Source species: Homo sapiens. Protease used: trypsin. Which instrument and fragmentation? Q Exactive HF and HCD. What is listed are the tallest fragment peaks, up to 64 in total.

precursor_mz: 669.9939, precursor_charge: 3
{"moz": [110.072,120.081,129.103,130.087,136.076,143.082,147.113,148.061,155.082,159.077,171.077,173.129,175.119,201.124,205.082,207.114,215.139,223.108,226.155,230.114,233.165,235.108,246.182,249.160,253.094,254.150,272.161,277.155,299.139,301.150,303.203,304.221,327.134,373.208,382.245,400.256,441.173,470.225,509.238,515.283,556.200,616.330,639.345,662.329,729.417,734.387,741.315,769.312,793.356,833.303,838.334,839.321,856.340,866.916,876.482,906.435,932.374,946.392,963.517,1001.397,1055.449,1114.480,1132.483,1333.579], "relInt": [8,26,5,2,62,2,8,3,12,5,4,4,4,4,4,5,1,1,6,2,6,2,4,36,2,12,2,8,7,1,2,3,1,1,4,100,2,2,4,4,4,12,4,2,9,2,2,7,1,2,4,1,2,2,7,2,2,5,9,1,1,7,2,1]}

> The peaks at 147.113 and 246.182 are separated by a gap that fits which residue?
Gap: 99.069 | Match: valine (V) | Residue mass: 99.068

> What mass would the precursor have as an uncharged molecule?
Applying (m/z − 1.00728) × 3 yields 2006.960 Da.

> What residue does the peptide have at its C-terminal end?
Lysine (K)

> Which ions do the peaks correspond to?
147.113 is y1 +K, 246.182 is y2 +V, 303.203 is y3 +G, 400.256 is y4 +P, 515.283 is y5 +D, 616.330 is y6 +T, 729.417 is y7 +I, 876.482 is y8 +F, 963.517 is y9 +S, 277.155 is b2 +IY, 946.392 is b8, 1132.483 is b10 +VS, 129.103 is y1-H2O, 130.087 is y1-NH3, 382.245 is y4-H2O, 1114.480 is b10-H2O, 249.160 is a2, 155.082 is int PG, 207.114 is int SF-CO, 215.139 is int IT, 235.108 is int SF, 253.094 is int HD, 254.150 is int PGV, 301.150 is int NVS, 441.173 is int SSEH, 110.072 is imm(H), 120.081 is imm(F), 136.076 is imm(Y)

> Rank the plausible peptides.
1. IYSSEHDNVSFITDPGVK: firm, 99%

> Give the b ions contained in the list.
b2, b8 and b10.

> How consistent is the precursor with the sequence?
The m/z should be 669.9935 in theory, so the error is +0.7 ppm.

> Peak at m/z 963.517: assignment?
You are looking at y9 at m/z 963.517, which corresponds to the last 9 residues (SFITDPGVK), charge 1+.

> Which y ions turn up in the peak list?
y1, y2, y3, y4, y5, y6, y7, y8 and y9.